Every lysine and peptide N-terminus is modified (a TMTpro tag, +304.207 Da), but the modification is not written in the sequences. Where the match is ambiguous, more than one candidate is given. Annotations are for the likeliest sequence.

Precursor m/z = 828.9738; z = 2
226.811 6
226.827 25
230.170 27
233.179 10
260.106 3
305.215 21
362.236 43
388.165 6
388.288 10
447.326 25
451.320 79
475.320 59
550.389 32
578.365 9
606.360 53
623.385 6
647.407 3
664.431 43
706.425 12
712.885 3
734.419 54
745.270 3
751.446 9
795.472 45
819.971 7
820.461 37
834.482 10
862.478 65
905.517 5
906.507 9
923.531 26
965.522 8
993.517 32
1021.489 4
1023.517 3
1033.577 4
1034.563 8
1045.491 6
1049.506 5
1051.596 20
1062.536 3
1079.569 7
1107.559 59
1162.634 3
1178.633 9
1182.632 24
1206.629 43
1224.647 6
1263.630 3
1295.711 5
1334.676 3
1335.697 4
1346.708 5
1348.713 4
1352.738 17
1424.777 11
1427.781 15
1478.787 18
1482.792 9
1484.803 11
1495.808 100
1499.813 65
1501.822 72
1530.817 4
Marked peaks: internal MQ 260.106, tag ion 305.215, b1 362.236, internal MQQ 388.165, a2 447.326, y1 451.320, b2 475.320, y2 550.389, a3 578.365, b3 606.360, y3-NH3 647.407, y3 664.431, a4 706.425, b4 734.419, y4 795.472, prec-H2O²⁺ 819.971, prec-NH3²⁺ 820.461, a5 834.482, b5 862.478, y5-NH3 906.507, y5 923.531, a6 965.522, b6 993.517, y6-NH3 1034.563, y6 1051.596, a7 1079.569, b7 1107.559, a8 1178.633, y7 1182.632, b8 1206.629, y8 1295.711
Putative IDs:
1) GIMQQMNVK 99%
PTMs: only the fixed ones
Calculated mass: 1655.9348 Da
Explained intensity: 64%
Bonds covered: 8 of 8
Observed mass: 1655.933 Da

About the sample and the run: Digestion enzyme: trypsin. MS instrument: Orbitrap Fusion Lumos.